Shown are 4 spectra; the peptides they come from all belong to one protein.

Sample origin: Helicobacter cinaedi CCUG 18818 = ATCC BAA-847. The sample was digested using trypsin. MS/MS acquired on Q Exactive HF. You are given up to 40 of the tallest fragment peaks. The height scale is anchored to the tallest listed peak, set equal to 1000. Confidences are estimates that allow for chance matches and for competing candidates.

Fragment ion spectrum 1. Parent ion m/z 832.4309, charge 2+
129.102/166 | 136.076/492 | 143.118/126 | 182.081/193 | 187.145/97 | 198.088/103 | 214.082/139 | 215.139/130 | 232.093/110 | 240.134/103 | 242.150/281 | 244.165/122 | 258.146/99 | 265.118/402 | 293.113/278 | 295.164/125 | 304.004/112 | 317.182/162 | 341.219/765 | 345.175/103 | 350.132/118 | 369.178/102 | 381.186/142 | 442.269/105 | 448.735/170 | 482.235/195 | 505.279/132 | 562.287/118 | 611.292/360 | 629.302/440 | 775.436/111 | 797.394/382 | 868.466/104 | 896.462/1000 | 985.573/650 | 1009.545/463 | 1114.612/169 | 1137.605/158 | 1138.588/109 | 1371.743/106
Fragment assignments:
244.165 → y2
341.219 → y3
442.269 → y4
775.436 → y7
985.573 → y9
1114.612 → y10
1371.743 → y13
293.113 → b2
350.132 → b3
129.102 → y1-H2O
265.118 → a2
240.134 → int GSL-H2O
258.146 → int GSL
136.076 → imm. Y
Top hit: YEGSLEPISVFTPPK
Assignment confidence: 0.99

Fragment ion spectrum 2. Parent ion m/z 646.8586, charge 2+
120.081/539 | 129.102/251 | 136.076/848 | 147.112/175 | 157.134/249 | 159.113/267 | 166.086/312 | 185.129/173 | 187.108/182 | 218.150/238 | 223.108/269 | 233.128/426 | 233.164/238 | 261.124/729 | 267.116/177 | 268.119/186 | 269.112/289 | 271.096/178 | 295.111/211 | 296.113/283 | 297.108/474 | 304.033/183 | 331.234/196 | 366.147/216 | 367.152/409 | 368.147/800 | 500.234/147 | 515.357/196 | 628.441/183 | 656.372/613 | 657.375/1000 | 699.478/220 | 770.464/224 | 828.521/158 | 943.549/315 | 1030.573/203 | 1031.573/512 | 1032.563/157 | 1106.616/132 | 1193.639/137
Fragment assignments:
147.112 → y1
218.150 → y2
331.234 → y3
515.357 → y5
628.441 → y6
699.478 → y7
828.521 → y8
943.549 → y9
1106.616 → y10
1193.639 → y11
187.108 → b2
129.102 → y1-H2O
159.113 → a2
136.076 → imm. Y
Top hit: VSYDEAIALIAK
Assignment confidence: 0.99

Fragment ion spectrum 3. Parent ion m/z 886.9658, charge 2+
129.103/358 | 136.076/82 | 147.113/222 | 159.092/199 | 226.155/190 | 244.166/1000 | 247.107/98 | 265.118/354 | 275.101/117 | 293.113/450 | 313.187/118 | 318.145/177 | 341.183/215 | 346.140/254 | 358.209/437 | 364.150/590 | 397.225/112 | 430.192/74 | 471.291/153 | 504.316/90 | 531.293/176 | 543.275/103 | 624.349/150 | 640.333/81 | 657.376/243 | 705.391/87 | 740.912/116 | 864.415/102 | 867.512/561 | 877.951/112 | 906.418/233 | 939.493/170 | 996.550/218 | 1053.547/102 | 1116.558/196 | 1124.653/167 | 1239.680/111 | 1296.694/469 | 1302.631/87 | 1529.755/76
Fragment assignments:
147.113 → y1
244.166 → y2
358.209 → y3
471.291 → y4
657.376 → y5
867.512 → y7
996.550 → y8
1124.653 → y9
1239.680 → y10
1296.694 → y11
705.391 → y12++
740.912 → y13++
293.113 → b2
364.150 → b3
906.418 → b8
1116.558 → b10
1302.631 → b11
1529.755 → b13
129.103 → y1-H2O
226.155 → y2-H2O
341.183 → y3-NH3
275.101 → b2-H2O
346.140 → b3-H2O
265.118 → a2
877.951 → parent-H2O++
397.225 → int PIW
430.192 → int GDKE
624.349 → int PIWIN
136.076 → imm. Y
159.092 → imm. W
Top hit: EYAIGDKEPIWINPK
Assignment confidence: 0.99

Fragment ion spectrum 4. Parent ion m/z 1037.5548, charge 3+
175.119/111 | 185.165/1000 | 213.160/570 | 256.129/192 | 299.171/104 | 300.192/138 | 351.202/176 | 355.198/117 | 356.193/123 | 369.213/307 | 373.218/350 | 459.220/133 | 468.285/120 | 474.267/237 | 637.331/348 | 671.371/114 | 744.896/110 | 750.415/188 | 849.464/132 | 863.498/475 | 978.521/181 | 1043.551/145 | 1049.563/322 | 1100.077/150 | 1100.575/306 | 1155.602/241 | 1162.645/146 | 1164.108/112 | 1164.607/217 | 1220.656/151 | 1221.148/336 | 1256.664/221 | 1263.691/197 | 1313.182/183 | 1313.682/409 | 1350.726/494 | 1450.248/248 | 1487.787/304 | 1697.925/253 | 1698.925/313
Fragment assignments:
175.119 → y1
373.218 → y3
474.267 → y4
637.331 → y5
750.415 → y6
863.498 → y7
978.521 → y8
1049.563 → y9
1162.645 → y10
1263.691 → y11
1350.726 → y12
1487.787 → y13
1697.925 → y15
849.464 → y15++
1100.077 → y20++
1164.108 → y21++
1313.182 → y24++
213.160 → b2
300.192 → b3
671.371 → b7
356.193 → y3-NH3
369.213 → b4-H2O
468.285 → b5-H2O
185.165 → a2
299.171 → int NAL
1100.575 → y20++ 13C
1164.607 → y21++ 13C
1313.682 → y24++ 13C
1698.925 → y15 13C
Top hit: VISSVNALQNSVSNPLHSTIADLIYTPTR
Assignment confidence: 0.99

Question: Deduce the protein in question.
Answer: Biotin sulfoxide reductase (bisC, A0AAI8MPH3).

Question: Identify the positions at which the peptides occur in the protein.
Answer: VISSVNALQNSVSNPLHSTIADLIYTPTR (72-100), VSYDEAIALIAK (130-141), EYAIGDKEPIWINPK (708-722), YEGSLEPISVFTPPK (812-826).

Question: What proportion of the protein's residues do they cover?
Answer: Sequence coverage is 9% (71 of 828 residues).